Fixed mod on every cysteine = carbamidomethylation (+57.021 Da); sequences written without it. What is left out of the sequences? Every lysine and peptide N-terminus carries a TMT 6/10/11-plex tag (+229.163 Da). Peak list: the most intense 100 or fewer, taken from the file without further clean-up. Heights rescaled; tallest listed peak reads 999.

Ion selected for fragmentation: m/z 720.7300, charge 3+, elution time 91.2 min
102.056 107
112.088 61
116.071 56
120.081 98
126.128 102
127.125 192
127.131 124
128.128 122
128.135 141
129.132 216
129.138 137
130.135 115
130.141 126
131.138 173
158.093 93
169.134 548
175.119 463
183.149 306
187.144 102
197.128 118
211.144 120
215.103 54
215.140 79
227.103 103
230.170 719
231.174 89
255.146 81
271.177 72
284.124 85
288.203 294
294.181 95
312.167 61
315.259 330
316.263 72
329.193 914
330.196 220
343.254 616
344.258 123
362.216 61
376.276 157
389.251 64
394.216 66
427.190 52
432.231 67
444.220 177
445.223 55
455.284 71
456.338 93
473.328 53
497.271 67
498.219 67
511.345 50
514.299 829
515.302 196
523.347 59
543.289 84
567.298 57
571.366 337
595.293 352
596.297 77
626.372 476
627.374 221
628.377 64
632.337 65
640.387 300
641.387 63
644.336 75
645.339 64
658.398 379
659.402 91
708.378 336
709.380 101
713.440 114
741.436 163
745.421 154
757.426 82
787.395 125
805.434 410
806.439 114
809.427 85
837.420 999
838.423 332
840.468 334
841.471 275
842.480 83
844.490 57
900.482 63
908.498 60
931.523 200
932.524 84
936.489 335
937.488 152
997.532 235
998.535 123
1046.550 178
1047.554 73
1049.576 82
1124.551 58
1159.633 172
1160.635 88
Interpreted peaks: 175.119 -> y1 +R, 288.203 -> y2 +L, 389.251 -> y3 +T, 632.337 -> y5 +NE, 745.421 -> y6 +L, 844.490 -> y7 +V, 931.523 -> y8 +S, 1046.550 -> y9 +D, 1159.633 -> y10 +L, 343.254 -> b1 +I, 456.338 -> b2 +L, 571.366 -> b3 +D, 658.398 -> b4 +S, 805.434 -> b5 +M(+15.99), 158.093 -> y1-NH3, 271.177 -> y2-NH3, 640.387 -> b4-H2O, 741.436 -> b5-CH4SO, 315.259 -> a1, 102.056 -> immonium E, 112.088 -> immonium R-NH3, 230.170 -> whole tag, 126.128 -> reporter, 127.125 -> reporter, 127.131 -> reporter, 128.128 -> reporter, 128.135 -> reporter, 129.132 -> reporter, 129.138 -> reporter, 130.135 -> reporter, 130.141 -> reporter, 131.138 -> reporter, 231.174 -> whole tag M+1, 316.263 -> a1 M+1, 344.258 -> b1 M+1, 641.387 -> b4-H2O M+1, 659.402 -> b4 M+1, 806.439 -> b5 M+1, 932.524 -> y8 M+1, 1047.554 -> y9 M+1, 1160.635 -> y10 M+1
What it could be:
1. ILDSM(+15.99)PVLDSVLNETLR | 0.90
PTMs: oxidation on M5 | Theoretical neutral mass: 2159.1711 Da | Share of listed intensity explained: 42% | Bonds covered: 14 of 16 | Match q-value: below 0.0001 | Species: Mus musculus | Observed mass: 2159.168 Da | Order not shown by the fragments: P6-V7, N13-E14
Further peaks fit a co-eluting peptide: DSYIEVLLPLGTDPELR/3 at m/z 720.40, with 432.231 -> b2, 514.299 -> y4, 595.293 -> b3, 708.378 -> b4, 787.395 -> y7, 837.420 -> b5, 900.482 -> y8, 936.489 -> b6, 997.532 -> y9, 1049.576 -> b7

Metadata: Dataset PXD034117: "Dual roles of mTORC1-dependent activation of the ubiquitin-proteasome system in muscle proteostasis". Sample organism: Mus musculus. The sample: material: skeletal muscle. Peptides were generated by digestion with trypsin. What were the spectra measured on? Q Exactive HF.